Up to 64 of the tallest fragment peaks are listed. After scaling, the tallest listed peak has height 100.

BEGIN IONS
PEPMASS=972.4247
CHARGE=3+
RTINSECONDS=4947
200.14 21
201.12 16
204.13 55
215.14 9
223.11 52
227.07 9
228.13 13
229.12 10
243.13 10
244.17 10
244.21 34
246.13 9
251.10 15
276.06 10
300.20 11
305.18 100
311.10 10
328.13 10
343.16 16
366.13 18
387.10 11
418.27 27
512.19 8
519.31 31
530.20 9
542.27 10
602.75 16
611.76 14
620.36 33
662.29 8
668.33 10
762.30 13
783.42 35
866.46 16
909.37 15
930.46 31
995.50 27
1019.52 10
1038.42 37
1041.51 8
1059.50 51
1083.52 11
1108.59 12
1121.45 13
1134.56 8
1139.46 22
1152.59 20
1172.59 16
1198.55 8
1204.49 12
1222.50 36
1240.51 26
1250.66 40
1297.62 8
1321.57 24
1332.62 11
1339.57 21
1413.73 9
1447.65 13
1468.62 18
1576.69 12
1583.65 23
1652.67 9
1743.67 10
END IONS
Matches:
* SYDATSHFETTVEDC(+57.02)LEM(+15.99)YTTITGK 99%
Modified residues: carbamidomethylation on C15 and oxidation on M18
Elemental formula: C124H187N29O48S2
Backbone bonds with an ion: 19 of 24
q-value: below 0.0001
Observed mass: 2914.252 Da
Assigned peaks: y4-NH3(2+) = 201.12; y2 = 204.13; internal TI = 215.14; a2 = 223.11; internal VE = 229.12; internal LE = 243.13; b2 = 251.10; internal DC(+57.02) = 276.06; y3 = 305.18; internal M(+15.99)Y = 311.10; b3 = 366.13; y4 = 418.27; y5 = 519.31; b11-H2O(2+) = 611.76; y6 = 620.36; b7 = 762.30; y7 = 783.42; y8-CH4SO = 866.46; b8 = 909.37; y8 = 930.46; y9-CH4SO = 995.50; b9 = 1038.42; y9 = 1059.50; y10-CH4SO = 1108.59; b10-H2O = 1121.45; b10 = 1139.46; y10 = 1172.59; b11-H2O = 1222.50; b11 = 1240.51; b12-H2O = 1321.57; y11 = 1332.62; b12 = 1339.57; y12 = 1447.65; b13 = 1468.62; y13 = 1576.69; b14 = 1583.65; b15 = 1743.67

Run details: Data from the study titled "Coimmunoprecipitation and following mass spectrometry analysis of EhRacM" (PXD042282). The sample was obtained from Entamoeba histolytica HM-1:IMSS. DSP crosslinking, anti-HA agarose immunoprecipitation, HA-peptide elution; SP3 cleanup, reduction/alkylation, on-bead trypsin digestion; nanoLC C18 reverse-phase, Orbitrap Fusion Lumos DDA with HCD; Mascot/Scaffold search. Recorded for this sample: strain: HM-1:IMSS; material: trophozoites; genotype: empty vector (pEhEx-HA mock); treatment: DSP crosslinking; medium: BIS medium; extract: anti-HA co-immunoprecipitation eluate. The proteins had been digested by trypsin. Acquired on Orbitrap Fusion Lumos.